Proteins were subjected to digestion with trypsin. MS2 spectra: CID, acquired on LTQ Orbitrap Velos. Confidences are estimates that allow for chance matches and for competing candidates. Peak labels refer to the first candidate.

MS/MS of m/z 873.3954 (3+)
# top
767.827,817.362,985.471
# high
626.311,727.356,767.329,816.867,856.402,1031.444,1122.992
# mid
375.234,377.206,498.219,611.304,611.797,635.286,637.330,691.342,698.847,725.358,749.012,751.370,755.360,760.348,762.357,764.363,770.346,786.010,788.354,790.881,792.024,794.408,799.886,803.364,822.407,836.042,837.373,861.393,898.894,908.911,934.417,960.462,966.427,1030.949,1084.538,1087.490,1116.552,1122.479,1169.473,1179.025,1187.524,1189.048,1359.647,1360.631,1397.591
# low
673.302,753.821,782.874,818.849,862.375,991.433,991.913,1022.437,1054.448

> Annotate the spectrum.
y3 = 375.234, y10(2+) = 611.304, y5 = 637.330, y12(2+) = 725.358, y19(3+) = 749.012, y6 = 751.370, b13(2+) = 767.827, y13(2+) = 782.874, y20(3+) = 792.024, b14(2+) = 817.362, y7 = 822.407, b15(2+) = 898.894, y15(2+) = 908.911, b16(2+) = 934.417, y16(2+) = 966.427, y8 = 985.471, b17(2+) = 991.433, y17-NH3(2+) = 1022.437, y17(2+) = 1030.949, y17(2+) M+1 = 1031.444, b9 = 1054.448, y9 = 1084.538, y18(2+) = 1087.490, b19(2+) = 1122.479, b10 = 1169.473, b20(2+) = 1179.025, y20(2+) = 1187.524, b12 = 1397.591

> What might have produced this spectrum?
LMEALEDHDDVQ(deam)HVYANFDISR, probability 0.98